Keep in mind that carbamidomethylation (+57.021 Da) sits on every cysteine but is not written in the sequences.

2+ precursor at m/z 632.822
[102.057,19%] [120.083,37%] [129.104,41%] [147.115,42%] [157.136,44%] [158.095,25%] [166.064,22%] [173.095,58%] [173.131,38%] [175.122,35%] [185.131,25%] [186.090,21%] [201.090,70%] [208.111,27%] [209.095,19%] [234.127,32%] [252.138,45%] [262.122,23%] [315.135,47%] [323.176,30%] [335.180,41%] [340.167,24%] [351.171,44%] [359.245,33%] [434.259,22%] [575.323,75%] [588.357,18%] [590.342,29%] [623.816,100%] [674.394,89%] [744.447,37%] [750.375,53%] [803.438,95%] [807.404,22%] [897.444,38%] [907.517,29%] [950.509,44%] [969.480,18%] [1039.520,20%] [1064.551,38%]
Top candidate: AENFEVTDAIR
Certainty: 0.99
Elemental formula: C54H85N15O20; Backbone bonds with an ion: 7 of 10; Protein: Ribosome hibernation promoting factor (raiA, A0A1D2KJE2); Protein positions: 8-18
Matched peaks:
m/z 102.057: E immonium
m/z 120.083: F immonium
m/z 157.136: int AI-CO
m/z 158.095: y1-NH3
m/z 173.095: a2
m/z 175.122: y1
m/z 185.131: int AI
m/z 201.090: b2
m/z 234.127: int NF-CO
m/z 262.122: int NF
m/z 315.135: b3
m/z 359.245: y3
m/z 575.323: y5
m/z 623.816: prec-H2O++
m/z 674.394: y6
m/z 803.438: y7
m/z 950.509: y8
m/z 1064.551: y9

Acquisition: Recorded for this sample: material: bacterial cells; medium: meat simulation medium; time: exponential growth phase. The protein sample was treated with trypsin for digestion. Note that the data were acquired on Q Exactive HF-X with HCD fragmentation.